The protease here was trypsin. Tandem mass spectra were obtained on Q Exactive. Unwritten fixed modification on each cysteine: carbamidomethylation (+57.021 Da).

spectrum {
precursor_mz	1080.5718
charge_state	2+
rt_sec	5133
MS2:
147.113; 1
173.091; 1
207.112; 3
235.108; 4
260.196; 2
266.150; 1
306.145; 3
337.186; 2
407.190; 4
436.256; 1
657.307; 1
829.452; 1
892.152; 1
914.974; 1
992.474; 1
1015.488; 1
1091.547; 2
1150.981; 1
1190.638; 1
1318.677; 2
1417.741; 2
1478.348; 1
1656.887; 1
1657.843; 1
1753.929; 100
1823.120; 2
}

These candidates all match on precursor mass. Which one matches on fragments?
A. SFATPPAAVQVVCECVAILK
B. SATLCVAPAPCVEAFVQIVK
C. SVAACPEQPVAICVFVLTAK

Candidate A.

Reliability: fairly high
Peaks accounted for: {"147.11": "y(1)", "260.20": "y(2)", "992.47": "y(8)", "1091.55": "y(9)", "1190.64": "y(10)", "1318.68": "y(11)", "1417.74": "y(12)", "1656.89": "y(15)", "1753.93": "y(16)", "235.11": "b(2)", "306.15": "b(3)", "407.19": "b(4)", "207.11": "a(2)", "173.09": "internal AT", "266.15": "internal PPA", "337.19": "internal PPAA", "436.26": "internal PPAAV"}